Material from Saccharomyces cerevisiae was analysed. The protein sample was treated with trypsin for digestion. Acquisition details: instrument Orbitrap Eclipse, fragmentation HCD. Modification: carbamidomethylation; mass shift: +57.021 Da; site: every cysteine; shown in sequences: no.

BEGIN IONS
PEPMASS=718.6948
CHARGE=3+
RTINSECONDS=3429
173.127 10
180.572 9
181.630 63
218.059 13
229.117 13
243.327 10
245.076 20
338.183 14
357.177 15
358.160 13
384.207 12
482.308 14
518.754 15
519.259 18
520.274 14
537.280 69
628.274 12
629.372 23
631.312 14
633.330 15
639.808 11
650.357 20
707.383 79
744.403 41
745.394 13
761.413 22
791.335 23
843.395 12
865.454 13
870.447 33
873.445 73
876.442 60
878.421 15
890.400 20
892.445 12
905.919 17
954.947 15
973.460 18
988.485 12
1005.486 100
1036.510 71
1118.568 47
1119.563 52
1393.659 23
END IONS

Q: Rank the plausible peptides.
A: KYLDQIDELYEDFHVVK
Reliability: 99%

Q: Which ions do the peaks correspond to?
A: b8 = 1005.49; y7 = 873.45; y8 = 1036.51; b7 = 876.44; b9 13C = 1119.56; b9 = 1118.57; y6 = 744.40; y5 = 629.37; y11 = 1393.66; b6 = 761.41; int. DE = 245.08; y8^2+ 13C = 519.26; b15^2+ = 954.95; int. LDQ = 357.18; y8^2+ = 518.75; b4 = 520.27; b5-NH3 = 631.31; y4 = 482.31; int. IDE = 358.16; int. LD = 229.12; y3^2+ = 173.13

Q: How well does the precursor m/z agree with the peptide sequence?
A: m/z calculated: 718.6966. Resulting error: -2.6 ppm.

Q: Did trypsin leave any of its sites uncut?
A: 1 skipped, after K1.

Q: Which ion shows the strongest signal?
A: At m/z 1005.486 the ion is b8, which denotes the first 8 residues (KYLDQIDE), charge 1+.